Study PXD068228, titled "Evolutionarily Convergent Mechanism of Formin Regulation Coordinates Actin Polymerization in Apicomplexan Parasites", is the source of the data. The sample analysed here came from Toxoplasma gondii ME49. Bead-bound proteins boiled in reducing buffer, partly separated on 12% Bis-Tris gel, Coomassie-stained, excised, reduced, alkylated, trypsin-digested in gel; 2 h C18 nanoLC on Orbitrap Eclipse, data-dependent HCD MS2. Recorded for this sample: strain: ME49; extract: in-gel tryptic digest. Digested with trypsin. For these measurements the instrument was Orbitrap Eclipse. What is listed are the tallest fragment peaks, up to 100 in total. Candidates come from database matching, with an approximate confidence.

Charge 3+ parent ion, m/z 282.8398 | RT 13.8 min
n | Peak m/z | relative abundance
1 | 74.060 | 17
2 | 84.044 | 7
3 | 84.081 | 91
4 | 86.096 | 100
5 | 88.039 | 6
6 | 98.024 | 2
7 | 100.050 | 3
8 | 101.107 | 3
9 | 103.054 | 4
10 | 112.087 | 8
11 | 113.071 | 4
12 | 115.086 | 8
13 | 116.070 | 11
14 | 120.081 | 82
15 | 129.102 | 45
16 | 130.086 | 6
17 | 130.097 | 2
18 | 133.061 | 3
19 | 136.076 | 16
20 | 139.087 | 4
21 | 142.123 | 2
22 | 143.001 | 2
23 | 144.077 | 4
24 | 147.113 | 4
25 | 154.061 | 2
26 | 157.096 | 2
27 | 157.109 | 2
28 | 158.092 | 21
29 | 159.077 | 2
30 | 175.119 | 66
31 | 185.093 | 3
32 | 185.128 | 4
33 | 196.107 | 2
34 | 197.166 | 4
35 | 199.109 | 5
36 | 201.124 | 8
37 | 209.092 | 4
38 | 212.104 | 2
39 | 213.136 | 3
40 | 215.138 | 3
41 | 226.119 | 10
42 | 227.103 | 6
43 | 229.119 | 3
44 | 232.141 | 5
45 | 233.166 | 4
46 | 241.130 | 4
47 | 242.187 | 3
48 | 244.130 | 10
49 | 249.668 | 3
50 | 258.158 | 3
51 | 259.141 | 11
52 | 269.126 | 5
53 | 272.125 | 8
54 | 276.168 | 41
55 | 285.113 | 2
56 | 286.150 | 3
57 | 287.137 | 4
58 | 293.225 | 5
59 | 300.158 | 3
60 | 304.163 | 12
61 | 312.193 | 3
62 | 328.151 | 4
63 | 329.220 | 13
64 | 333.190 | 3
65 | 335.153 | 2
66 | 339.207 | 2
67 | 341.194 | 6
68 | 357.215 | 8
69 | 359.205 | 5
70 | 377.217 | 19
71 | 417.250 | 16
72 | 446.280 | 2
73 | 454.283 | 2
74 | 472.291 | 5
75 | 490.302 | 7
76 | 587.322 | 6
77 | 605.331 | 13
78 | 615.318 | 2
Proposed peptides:
  LKDLTTR (prob. 0.98)
Precursor error: +0.6 ppm | Backbone bonds with an ion: 5 of 6 | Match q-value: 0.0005 | Protein match: Heat shock protein 90, putative (TGME49_244560, A0A125YHZ8) | Order not shown by the fragments: L1-K2
Peak assignments: 175.119 y1, 276.168 y2, 377.217 y3, 490.302 y4, 605.331 y5, 242.187 b2, 357.215 b3, 157.109 y1-H2O, 158.092 y1-NH3, 258.158 y2-H2O, 259.141 y2-NH3, 359.205 y3-H2O, 472.291 y4-H2O, 587.322 y5-H2O, 339.207 b3-H2O, 329.220 a3, 74.060 imm T, 84.081 imm K-NH3, 86.096 imm L/I, 88.039 imm D, 101.107 imm K, 112.087 imm R-NH3